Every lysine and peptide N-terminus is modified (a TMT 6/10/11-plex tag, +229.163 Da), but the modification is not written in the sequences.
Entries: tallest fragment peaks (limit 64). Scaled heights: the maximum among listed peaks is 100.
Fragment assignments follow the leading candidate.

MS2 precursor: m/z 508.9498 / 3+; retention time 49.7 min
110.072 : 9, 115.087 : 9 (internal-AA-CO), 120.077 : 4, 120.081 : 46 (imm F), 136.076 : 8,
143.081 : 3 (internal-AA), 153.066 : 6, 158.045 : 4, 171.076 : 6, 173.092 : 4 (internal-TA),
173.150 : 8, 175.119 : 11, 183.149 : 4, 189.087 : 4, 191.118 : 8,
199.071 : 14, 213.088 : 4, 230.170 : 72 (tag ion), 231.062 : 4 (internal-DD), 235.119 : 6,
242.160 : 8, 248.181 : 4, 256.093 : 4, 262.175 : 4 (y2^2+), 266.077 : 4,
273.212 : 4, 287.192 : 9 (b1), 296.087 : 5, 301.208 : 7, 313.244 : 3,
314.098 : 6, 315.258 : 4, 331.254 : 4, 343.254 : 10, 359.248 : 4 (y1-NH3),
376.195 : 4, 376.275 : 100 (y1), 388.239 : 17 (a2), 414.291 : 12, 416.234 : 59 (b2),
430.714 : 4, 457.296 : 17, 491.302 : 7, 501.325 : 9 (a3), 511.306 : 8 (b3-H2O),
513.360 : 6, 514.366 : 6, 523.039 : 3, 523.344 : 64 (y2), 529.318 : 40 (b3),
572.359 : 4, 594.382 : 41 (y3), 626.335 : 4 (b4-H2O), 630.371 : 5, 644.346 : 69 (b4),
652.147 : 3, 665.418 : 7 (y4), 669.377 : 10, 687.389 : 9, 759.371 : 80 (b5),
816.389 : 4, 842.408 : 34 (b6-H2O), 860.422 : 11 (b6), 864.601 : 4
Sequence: GELDDTAAFK (confidence 99%)
Bonds covered: 9 of 9

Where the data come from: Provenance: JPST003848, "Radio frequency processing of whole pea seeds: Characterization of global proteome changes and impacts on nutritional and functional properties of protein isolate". The sample was taken from Lathyrus oleraceus subsp. oleraceus. Experimental condition: material: seed protein isolate. The digestion used trypsin. Fragmentation by HCD; spectra measured on Q Exactive.